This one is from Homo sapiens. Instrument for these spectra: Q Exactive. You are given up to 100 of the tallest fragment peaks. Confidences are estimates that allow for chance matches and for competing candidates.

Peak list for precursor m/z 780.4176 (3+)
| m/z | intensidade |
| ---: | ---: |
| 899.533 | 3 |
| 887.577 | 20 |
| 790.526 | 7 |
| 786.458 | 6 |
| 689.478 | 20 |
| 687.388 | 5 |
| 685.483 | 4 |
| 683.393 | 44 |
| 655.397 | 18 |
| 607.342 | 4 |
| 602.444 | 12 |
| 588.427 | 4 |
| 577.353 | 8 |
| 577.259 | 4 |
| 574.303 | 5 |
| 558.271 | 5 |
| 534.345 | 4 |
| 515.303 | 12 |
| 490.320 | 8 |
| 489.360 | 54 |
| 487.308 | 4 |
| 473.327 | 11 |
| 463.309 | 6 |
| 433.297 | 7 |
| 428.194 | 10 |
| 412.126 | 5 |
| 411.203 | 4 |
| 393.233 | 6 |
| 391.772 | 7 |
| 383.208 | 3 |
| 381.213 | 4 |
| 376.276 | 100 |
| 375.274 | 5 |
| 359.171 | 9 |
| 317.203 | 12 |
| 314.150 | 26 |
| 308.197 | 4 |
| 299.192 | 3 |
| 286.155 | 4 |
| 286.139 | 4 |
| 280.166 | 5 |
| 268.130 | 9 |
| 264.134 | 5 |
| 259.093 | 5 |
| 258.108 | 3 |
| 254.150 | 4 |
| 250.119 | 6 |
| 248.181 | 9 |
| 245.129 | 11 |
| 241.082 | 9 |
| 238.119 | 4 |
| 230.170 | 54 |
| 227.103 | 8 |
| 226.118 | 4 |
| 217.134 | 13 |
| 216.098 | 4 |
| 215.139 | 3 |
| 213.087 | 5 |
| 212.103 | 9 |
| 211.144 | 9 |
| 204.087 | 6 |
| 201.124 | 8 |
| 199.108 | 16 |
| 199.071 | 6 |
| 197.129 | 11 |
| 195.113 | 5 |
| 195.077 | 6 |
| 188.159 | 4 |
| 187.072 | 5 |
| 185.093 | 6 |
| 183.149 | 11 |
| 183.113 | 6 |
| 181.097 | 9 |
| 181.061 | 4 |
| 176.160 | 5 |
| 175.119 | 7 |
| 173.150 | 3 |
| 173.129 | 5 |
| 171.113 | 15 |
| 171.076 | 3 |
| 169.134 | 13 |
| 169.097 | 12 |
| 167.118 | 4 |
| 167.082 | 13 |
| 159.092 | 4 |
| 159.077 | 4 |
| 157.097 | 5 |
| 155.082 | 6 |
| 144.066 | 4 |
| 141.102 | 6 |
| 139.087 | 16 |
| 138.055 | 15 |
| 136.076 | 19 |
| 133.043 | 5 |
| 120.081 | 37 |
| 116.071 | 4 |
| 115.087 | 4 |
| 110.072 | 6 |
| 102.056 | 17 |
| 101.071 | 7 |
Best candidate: [TMT6plex]-SPTPAPFS[Phospho]PFNPTSLIK[TMT6plex], firm
Molecular formula: C101[13C]8H170N21[15N]2O31P
Precursor mass error: -3.0 ppm
Cleavages seen: 9 of 16
Taxon: Homo sapiens
Neutral mass: 2338.231 Da
Residues the ladder does not order: P2-T3, P4-A5, P6-N11
Ions assigned:
mz,ion
376.276,y1
230.170,tag ion
489.360,y2
683.393,b5
120.081,immonium F
689.478,y4
887.577,y6
655.397,a5
317.203,b1
602.444,y3
515.303,b3
268.130,internal PTS-H2O
359.171,internal PFN
790.526,y5
412.126,internal PFS[Phospho]
487.308,a3
286.139,internal PTS